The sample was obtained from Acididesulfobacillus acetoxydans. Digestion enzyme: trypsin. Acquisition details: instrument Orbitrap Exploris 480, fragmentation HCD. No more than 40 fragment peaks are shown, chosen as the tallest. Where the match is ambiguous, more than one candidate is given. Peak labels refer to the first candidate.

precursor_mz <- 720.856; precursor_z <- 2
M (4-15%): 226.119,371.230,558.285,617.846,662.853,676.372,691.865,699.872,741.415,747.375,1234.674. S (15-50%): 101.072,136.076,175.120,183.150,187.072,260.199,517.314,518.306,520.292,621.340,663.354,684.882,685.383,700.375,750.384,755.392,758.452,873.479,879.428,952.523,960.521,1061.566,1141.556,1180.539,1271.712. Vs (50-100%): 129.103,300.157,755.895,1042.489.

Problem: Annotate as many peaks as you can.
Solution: y1 +R (175.120) | y4 +PTF (520.292) | y5 +T (621.340) | y6 +E (750.384) | y7 +E (879.428) | y8 +Y (1042.489) | y9 +V (1141.556) | b2 +GE (187.072) | b3 +I (300.157) | Y immonium (136.076)

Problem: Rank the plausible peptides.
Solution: GEIVYEETPTFR
How sure: high
Lower-ranked matches: n/a
Probably mixed in: KLEGSDKPQMPIGQPPLTSDQIQTIR, 4+, precursor 720.14. Ions: b3 (371.230) | y4 (517.314) | y6 (758.452) | y7 (873.479) | y8 (960.521) | y9 (1061.566) | y11 (1271.712)